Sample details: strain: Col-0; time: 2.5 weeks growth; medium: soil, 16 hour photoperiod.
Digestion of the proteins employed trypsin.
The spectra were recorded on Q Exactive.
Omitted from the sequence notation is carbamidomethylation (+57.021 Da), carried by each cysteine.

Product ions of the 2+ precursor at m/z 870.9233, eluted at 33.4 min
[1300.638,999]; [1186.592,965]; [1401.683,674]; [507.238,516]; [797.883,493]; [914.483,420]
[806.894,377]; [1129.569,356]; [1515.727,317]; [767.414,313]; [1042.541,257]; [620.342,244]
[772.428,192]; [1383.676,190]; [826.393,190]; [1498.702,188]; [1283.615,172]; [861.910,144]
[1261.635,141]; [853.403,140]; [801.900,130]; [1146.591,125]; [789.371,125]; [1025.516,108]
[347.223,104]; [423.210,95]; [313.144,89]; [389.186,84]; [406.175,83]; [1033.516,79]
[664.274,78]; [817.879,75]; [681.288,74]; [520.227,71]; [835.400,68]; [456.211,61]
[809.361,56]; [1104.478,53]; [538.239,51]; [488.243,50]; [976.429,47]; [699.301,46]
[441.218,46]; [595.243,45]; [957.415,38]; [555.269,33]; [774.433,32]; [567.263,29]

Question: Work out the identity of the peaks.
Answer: 347.223 y3, 620.342 y5, 767.414 y6, 914.483 y7, 1042.541 y8, 1129.569 y9, 1186.592 y10, 1300.638 y11, 1401.683 y12, 1515.727 y13, 806.894 y14++, 835.400 y15++, 699.301 b8, 1025.516 y8-NH3, 1283.615 y11-NH3, 1383.676 y12-H2O, 1498.702 y13-NH3, 797.883 y14-H2O++, 826.393 y15-H2O++, 595.243 b7-NH3, 681.288 b8-H2O, 809.361 b9-H2O, 957.415 b10-NH3, 1104.478 b11-NH3, 861.910 parent-H2O++

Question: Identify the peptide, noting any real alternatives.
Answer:
1. AGPNTNGSQFFICTVK (99%)